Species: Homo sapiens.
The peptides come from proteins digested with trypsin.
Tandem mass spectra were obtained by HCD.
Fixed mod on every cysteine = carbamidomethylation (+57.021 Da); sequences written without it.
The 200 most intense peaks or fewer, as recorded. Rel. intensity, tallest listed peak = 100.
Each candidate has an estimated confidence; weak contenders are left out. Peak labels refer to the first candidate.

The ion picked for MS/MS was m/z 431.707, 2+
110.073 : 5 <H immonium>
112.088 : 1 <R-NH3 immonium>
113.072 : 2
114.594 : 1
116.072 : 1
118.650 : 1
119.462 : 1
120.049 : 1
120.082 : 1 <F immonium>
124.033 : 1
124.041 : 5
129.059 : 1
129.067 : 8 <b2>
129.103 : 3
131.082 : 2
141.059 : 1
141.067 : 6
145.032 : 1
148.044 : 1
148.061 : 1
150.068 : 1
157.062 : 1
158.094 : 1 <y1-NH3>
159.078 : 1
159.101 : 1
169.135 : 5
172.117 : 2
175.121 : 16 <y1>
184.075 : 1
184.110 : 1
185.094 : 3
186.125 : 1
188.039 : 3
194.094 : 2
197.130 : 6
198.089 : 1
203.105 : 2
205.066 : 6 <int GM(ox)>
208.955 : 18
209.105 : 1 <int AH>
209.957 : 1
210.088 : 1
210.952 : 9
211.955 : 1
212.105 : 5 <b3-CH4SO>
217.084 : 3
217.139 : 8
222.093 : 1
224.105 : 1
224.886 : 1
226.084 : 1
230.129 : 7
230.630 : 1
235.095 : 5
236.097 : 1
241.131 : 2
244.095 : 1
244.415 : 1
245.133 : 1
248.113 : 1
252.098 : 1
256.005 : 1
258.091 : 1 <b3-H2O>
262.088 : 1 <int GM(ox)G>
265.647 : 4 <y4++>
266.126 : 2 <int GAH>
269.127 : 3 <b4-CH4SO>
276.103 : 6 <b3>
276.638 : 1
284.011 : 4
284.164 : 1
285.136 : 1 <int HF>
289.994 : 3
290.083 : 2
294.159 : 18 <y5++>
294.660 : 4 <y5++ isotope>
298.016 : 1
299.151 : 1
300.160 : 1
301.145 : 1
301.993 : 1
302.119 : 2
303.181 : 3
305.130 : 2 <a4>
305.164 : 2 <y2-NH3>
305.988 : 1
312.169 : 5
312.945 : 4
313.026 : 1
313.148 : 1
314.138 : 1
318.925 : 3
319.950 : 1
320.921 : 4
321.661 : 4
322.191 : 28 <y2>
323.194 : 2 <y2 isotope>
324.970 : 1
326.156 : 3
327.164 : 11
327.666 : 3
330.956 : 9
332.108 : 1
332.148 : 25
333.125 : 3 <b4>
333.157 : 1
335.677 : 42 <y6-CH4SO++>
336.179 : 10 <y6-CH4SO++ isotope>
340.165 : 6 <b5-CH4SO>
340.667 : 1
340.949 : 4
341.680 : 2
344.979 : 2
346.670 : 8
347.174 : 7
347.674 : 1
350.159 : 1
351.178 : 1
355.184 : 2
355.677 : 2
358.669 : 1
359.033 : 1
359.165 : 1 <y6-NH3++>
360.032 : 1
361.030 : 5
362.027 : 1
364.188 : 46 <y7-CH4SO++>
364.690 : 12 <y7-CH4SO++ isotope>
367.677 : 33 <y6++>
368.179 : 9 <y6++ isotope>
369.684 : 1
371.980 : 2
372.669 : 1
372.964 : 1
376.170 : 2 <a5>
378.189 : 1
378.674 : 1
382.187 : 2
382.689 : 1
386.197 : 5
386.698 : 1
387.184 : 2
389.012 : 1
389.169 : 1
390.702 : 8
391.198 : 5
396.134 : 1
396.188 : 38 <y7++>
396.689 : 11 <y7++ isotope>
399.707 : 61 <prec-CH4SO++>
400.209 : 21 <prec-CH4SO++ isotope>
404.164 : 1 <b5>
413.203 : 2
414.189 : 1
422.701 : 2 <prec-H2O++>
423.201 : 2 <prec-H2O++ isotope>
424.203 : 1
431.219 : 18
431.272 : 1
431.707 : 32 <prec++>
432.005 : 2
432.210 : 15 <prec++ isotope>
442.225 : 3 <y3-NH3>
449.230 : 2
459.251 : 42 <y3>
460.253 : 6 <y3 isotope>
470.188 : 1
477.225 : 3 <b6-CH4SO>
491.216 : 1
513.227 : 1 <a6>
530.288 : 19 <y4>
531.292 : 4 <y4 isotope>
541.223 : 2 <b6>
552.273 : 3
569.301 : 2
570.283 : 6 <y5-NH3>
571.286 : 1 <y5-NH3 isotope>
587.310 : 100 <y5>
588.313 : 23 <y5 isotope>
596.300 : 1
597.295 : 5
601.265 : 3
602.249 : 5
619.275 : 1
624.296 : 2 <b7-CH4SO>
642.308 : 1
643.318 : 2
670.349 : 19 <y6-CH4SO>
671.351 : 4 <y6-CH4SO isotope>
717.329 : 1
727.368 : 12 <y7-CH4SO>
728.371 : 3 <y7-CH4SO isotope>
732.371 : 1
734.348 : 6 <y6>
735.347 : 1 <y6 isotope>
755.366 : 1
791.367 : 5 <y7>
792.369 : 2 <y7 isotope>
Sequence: AGM(ox)GAHFR [0.99]
Elemental formula: C36H55N13O10S
Theoretical neutral mass: 861.3916 Da
Bond coverage: 7 of 7
Protein match: rRNA methyltransferase 3, mitochondrial (MRM3, Q9HC36)
Protein positions: 255-262
Residues the ladder does not order: none